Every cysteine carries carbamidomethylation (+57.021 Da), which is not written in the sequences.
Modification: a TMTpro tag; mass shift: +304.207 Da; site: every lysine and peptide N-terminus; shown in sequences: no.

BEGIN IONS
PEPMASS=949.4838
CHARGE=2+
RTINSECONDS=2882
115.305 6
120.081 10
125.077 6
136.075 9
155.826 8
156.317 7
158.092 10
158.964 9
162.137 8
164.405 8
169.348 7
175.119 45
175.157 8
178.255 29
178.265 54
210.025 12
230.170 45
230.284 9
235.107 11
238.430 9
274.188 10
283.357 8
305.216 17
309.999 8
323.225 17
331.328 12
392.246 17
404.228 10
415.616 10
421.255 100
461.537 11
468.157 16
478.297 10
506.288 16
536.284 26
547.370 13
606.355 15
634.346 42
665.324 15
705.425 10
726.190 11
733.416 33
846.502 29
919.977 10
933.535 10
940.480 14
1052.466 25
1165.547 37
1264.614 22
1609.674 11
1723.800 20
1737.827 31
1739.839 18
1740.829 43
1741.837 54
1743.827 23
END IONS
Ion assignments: 175.119 = y1, 274.188 = y2, 421.255 = y3, 536.284 = y4, 665.324 = y5, 1052.466 = y9, 1165.547 = y10, 1264.614 = y11, 392.246 = b1, 506.288 = b2, 634.346 = b3, 733.416 = b4, 846.502 = b5, 933.535 = b6, 158.092 = y1-17, 404.228 = y3-17, 478.297 = a2, 606.355 = a3, 705.425 = a4, 940.480 = precursor-18^2+, 120.081 = immonium F, 305.216 = intact tag
Possible identities:
- SNQVLSGNEEDFVR | very high, 99%
Modifications: only the fixed ones
Calculated mass: 1896.9502 Da
Error: +1.5 ppm
Cleavages seen: 11 of 13
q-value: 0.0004
Source protein: Interleukin-6 receptor subunit beta (Il6st, Q00560)
Location: 832-845
Protein's organism: Mus musculus
Precursor neutral mass: 1896.953 Da
Order taken from the database: G7-E9

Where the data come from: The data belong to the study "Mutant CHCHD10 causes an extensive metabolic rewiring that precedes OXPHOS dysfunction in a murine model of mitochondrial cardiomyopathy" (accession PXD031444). The biological source of the sample is Mus musculus. The proteins had been digested by trypsin. The instrument in this experiment was Orbitrap Fusion Lumos; ions were fragmented by HCD.